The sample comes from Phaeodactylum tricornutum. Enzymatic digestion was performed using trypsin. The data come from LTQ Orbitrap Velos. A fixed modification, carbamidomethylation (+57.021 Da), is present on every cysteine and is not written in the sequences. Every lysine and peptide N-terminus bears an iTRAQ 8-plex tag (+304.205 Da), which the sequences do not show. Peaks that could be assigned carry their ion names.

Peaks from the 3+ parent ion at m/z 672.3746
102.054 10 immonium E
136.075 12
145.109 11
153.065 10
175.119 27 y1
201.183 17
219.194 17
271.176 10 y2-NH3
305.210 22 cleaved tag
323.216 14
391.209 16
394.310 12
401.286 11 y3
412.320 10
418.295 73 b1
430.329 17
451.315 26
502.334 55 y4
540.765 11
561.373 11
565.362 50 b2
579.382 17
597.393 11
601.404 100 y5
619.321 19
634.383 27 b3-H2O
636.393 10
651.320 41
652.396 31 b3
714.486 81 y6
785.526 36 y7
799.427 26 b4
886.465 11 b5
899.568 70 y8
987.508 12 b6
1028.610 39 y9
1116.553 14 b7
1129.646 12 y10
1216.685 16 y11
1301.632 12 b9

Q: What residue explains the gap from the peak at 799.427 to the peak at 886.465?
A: The spacing of 87.038 matches serine (S), whose residue mass is 87.032.

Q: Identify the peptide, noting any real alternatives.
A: LFSM[+15.9949]STENALVTLLR
Confidence in the match: confident, 99%

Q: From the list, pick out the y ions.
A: y1, y3, y4, y5, y6, y7, y8, y9, y10 and y11.